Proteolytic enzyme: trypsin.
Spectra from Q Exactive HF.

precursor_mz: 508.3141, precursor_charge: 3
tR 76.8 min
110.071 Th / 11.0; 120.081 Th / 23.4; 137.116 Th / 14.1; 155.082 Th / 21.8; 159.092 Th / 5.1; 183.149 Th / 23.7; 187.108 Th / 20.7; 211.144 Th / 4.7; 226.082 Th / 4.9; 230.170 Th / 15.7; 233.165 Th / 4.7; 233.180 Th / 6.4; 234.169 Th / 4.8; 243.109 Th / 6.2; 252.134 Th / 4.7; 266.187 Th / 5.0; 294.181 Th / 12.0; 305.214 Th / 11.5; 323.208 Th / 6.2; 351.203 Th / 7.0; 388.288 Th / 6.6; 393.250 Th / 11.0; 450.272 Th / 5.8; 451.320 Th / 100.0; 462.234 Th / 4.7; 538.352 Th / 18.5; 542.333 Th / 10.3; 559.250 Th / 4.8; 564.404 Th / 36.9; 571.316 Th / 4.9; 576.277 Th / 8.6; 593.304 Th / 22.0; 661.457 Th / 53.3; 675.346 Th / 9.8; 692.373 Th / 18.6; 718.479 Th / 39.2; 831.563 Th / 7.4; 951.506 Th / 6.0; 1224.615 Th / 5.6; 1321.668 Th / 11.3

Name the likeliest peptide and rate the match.
NQGPPVVLGPIK(tmtpro) - very strong, 99%

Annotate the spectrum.
| m/z | ion |
|---|---|
| 155.08 | int GP |
| 183.15 | int PI-28 |
| 211.14 | int PI |
| 226.08 | b(2)-17 |
| 243.11 | b(2) |
| 252.13 | int GPP |
| 294.18 | int PPV |
| 305.21 | whole tag |
| 351.20 | int GPPV |
| 393.25 | int PPVV |
| 451.32 | y(1) |
| 564.40 | y(2) |
| 576.28 | b(6)-17 |
| 593.30 | b(6) |
| 661.46 | y(3) |
| 675.35 | b(7)-17 |
| 692.37 | b(7) |
| 718.48 | y(4) |
| 831.56 | y(5) |

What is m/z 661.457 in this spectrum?
The peak at m/z 661.457 belongs to y(3), i.e. the last 3 residues (PIK), charge 1+.

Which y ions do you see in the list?
y1, y2, y3, y4 and y5.